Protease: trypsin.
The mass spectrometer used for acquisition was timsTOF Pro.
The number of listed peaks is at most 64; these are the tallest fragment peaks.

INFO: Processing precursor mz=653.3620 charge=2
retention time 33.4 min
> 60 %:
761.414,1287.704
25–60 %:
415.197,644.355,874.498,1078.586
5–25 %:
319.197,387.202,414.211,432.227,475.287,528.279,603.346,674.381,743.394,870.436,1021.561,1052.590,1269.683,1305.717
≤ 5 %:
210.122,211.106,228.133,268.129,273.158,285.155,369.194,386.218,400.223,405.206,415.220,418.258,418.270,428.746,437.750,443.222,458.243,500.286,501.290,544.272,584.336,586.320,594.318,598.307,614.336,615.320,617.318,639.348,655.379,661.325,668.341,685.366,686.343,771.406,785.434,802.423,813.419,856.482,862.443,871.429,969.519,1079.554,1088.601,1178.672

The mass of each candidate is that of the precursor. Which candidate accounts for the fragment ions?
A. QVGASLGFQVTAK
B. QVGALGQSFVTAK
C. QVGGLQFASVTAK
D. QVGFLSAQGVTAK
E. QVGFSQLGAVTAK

The peptide is QVGFLSAQGVTAK (D). In terms of matched b and y ions, the counts are 7 for A, 6 for B, 6 for C, 13 for D and 9 for E.

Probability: 0.99
Peak annotations: 319.197 = y3 | 418.270 = y4 | 475.287 = y5 | 603.346 = y6 | 674.381 = y7 | 761.414 = y8 | 874.498 = y9 | 437.750 = y9^2+ | 1021.561 = y10 | 1078.586 = y11 | 228.133 = b2 | 285.155 = b3 | 432.227 = b4 | 586.320 = y6-17 | 856.482 = y9-18 | 428.746 = y9-18^2+ | 210.122 = b2-18 | 211.106 = b2-17 | 268.129 = b3-17 | 414.211 = b4-18 | 415.197 = b4-17 | 528.279 = b5-17 | 685.366 = b7-18 | 686.343 = b7-17 | 813.419 = b8-18 | 871.429 = b9-17 | 969.519 = b10-18 | 644.355 = precursor-18^2+ | 1305.717 = precursor